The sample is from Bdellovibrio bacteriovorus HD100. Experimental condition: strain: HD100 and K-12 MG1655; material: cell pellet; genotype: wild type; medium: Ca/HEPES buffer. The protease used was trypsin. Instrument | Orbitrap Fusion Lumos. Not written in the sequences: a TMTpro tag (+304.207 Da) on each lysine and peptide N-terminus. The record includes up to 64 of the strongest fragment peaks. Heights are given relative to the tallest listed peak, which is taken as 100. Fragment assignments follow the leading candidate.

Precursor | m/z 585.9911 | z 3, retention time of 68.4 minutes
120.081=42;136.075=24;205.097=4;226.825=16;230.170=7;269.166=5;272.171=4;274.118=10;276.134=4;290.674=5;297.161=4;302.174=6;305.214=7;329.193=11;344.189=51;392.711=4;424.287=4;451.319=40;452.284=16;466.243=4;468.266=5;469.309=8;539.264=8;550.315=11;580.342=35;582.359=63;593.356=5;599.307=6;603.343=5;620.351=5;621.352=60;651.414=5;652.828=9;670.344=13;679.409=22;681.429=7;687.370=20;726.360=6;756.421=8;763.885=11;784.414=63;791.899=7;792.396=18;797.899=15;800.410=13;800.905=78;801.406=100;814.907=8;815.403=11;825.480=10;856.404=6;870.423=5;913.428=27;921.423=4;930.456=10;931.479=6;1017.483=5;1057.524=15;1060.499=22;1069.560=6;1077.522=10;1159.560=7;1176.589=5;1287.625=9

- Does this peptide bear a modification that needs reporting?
  No, none to report.

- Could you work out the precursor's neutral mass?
  1754.951 Da, calculated as (m/z − 1.00728) × 3.

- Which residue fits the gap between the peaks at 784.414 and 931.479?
  Between the peaks lies a gap of 147.065, matching phenylalanine (F), for which the residue mass is 147.068.

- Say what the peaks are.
  y1 +K: 451.319
y2 +M: 582.359
y3 +V: 681.429
y5 +GS: 825.480
b3 +SGT: 550.315
b4 +A: 621.352
b5 +Y: 784.414
b6 +F: 931.479
b4-H2O: 603.343
b8-H2O: 1057.524
b10-H2O: 1287.625
a4: 593.356
a5: 756.421
imm. F: 120.081
imm. Y: 136.075
cleaved tag: 305.214

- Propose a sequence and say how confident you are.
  {"SGTAYFGSVMK": "99%"}
Probable co-eluting peptide: FQVFGADAMRGPR [z=3] - y2 272.171, y3 329.193, b2 580.342, b3 679.409, y6 687.370, y9 930.456, b7 1069.560, y10 1077.522, y11 1176.589